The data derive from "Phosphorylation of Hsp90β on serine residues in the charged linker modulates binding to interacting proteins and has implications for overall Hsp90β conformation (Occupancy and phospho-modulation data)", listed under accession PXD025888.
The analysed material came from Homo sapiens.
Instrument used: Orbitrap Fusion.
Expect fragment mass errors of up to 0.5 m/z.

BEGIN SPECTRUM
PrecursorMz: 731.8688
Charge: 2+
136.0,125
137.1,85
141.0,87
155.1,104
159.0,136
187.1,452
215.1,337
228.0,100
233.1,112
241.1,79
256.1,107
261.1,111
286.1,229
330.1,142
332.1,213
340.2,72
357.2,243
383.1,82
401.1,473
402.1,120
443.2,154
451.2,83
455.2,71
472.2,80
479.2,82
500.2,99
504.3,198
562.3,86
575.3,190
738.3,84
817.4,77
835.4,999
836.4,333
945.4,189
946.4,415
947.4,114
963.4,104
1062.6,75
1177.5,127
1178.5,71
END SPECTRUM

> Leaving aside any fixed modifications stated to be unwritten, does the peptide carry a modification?
Yes. The peptide carries the following: a heavy SILAC label on K13.

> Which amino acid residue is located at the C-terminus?
That is lysine (K).

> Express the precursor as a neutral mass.
1461.723 Da = 2 × (m/z − 1.00728).

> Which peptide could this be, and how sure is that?
ADVDVQPYAFTTK(+8.01), 0.99

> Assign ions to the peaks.
136.0: imm Y, 155.1: y1+, 159.0: a2+, 187.1: b2+, 256.1: y2+, 286.1: b3+, 340.2: y3-NH3+, 357.2: y3+, 383.1: b4-H2O+, 401.1: b4+, 402.1: b4+ isotope, 472.2: a5+, 500.2: b5+, 504.3: y4+, 575.3: y5+, 738.3: y6+, 817.4: y7-H2O+, 835.4: y7+, 836.4: y7+ isotope, 945.4: y8-H2O+, 946.4: y8-NH3+, 947.4: y8-NH3+ isotope, 963.4: y8+, 1062.6: y9+, 1177.5: y10+, 1178.5: y10+ isotope

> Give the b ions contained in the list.
b2, b3, b4 and b5.

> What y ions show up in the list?
y1, y2, y3, y4, y5, y6, y7, y8, y9 and y10.